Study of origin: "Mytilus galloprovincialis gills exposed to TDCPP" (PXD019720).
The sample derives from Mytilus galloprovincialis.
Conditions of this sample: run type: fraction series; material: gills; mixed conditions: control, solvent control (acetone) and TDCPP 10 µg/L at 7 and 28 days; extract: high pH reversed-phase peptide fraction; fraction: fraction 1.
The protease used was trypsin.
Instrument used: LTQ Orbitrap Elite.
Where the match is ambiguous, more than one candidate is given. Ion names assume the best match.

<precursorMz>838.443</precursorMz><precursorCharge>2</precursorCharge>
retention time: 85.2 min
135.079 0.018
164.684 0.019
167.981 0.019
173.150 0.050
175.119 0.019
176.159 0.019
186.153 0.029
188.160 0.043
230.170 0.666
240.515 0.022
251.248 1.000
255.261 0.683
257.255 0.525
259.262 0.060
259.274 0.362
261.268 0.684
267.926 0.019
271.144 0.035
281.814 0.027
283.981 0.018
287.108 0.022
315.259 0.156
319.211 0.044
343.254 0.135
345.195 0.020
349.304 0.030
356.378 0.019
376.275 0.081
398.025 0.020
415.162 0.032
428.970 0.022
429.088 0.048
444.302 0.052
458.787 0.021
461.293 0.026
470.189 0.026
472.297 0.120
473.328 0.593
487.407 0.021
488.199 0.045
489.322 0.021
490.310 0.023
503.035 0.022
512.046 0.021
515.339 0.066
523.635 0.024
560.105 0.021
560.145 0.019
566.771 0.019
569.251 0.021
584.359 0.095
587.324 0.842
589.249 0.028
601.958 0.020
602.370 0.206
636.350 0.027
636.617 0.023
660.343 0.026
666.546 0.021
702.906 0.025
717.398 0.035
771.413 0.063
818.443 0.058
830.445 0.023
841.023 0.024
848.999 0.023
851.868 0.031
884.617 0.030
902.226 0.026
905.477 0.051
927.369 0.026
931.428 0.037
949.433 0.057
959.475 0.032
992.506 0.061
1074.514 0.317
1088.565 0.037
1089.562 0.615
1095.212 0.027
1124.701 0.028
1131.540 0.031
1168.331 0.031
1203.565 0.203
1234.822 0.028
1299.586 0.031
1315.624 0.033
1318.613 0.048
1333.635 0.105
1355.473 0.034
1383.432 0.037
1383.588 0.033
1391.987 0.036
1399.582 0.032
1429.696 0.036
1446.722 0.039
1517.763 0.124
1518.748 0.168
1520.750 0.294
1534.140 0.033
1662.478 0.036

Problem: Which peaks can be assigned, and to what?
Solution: 230.170 [tag ion], 315.259 [a1], 343.254 [b1], 376.275 [y1], 444.302 [a2], 472.297 [b2], 473.328 [y2], 488.199 [int PSSTD], 584.359 [y3-18], 587.324 [b3], 602.370 [y3], 717.398 [y4], 771.413 [b5], 818.443 [y5], 905.477 [y6], 992.506 [y7], 1074.514 [b8], 1089.562 [y8], 1203.565 [b9], 1315.624 [y10-18], 1333.635 [y10]

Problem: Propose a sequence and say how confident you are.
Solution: (+229.16)-IEDPSSTDEPK(+229.16) (very high)

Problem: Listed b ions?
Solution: b1, b2, b3, b5, b8 and b9.

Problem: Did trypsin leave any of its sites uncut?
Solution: Count: 0.

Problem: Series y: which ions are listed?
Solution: y1, y2, y3, y4, y5, y6, y7, y8 and y10.